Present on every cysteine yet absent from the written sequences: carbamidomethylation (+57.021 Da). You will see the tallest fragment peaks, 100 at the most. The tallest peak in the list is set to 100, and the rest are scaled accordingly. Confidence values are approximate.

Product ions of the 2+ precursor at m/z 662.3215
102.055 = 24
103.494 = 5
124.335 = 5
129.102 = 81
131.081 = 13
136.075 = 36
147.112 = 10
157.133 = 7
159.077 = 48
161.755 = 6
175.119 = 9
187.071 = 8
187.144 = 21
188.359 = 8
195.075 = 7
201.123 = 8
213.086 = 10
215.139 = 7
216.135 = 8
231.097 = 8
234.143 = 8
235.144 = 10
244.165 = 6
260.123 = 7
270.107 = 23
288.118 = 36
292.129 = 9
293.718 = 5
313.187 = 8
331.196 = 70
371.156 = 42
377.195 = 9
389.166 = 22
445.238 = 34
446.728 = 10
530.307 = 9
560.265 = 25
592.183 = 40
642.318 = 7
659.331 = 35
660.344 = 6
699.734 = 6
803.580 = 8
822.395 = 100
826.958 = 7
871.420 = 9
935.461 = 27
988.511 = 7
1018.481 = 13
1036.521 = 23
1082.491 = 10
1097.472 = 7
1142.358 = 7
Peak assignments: y1 147.112, y2 234.143, y3 331.196, y4 445.238, y5 560.265, y6 659.331, y7 822.395, y9 1036.521, b2 159.077, b3 288.118, b4 389.166, y1-H2O 129.102, y2-H2O 216.135, y3-H2O 313.187, b3-H2O 270.107, b4-H2O 371.156, a2 131.081, a3 260.123, int. GE 187.071, int. TI-CO 187.144, int. ET-H2O 213.086, int. TI 215.139, int. ET 231.097, E immonium 102.055, Y immonium 136.075
Peptide: TGETIYVDNPSK
Posterior probability: 0.99
Alternative assignments: none close
Mods: none
Elemental formula: C57H90N14O22
Monoisotopic mass: 1322.6354 Da
Precursor mass error: -5.3 ppm
Share of listed intensity explained: 72%
Bond coverage: 10 of 11
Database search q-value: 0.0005
Observed mass: 1322.628 Da
Order taken from the database: T1-G2

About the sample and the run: The protein sample was treated with trypsin for digestion. Measured on Q Exactive.